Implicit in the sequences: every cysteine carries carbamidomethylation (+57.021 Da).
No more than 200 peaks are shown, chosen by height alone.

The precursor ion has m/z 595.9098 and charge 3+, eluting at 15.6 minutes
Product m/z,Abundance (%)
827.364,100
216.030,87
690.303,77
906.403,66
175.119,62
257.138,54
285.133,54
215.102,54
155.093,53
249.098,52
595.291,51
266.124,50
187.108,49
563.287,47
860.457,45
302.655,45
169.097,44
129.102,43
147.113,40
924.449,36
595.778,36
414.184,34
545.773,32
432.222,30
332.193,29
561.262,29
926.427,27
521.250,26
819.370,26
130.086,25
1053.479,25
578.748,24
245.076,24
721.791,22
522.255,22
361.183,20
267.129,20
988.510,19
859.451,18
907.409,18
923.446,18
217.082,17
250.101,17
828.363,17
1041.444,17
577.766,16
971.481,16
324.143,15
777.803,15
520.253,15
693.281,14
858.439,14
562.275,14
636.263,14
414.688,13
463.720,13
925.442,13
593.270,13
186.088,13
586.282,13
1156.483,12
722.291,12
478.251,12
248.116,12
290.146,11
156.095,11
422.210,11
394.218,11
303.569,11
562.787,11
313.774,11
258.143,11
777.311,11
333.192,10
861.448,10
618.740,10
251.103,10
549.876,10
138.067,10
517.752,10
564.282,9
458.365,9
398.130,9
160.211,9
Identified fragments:
y1	175.12
a2	187.11
b2	215.10
y2	290.15
y3	361.18
y7 2+	414.18
y7 2+ M+1	414.69
y4	432.22
y8 2+	463.72
y5	561.26
y10 2+	578.75
y11 2+	636.26
y6	690.30
y12 2+	693.28
y13 2+	721.79
y13 2+ M+1	722.29
y14-H2O 2+	777.31
y14-NH3 2+	777.80
y7	827.36
y7 M+1	828.36
y8	926.43
y9	1041.44
y10	1156.48
Sequence: VDEGNDDDVHEEAADR - very strong
PTMs: none
Explained intensity: 31%
Bonds covered: 14 of 15
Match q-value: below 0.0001
Source protein: Hsp90 chaperone protein kinase-targeting subunit (EmuJ_000920400, A0A068YH70)
Species: Echinococcus multilocularis
Measured neutral mass: 1784.708 Da
Residues whose order the peaks leave open: V1-D2
Further peaks fit a co-eluting peptide: HFSPEDETTK [z=2] - y1 147.11, b2 285.13, y4 478.25, y7 819.37, y8 906.40, y9 1053.48

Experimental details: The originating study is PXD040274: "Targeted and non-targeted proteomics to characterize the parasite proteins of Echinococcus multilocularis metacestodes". Sample source (organism): Echinococcus multilocularis. Experimental condition: material: metacestode vesicle tissue; method: nanoLC C18, Q Exactive, data-dependent label-free. Cleavage enzyme: trypsin. Method used for fragmentation: HCD.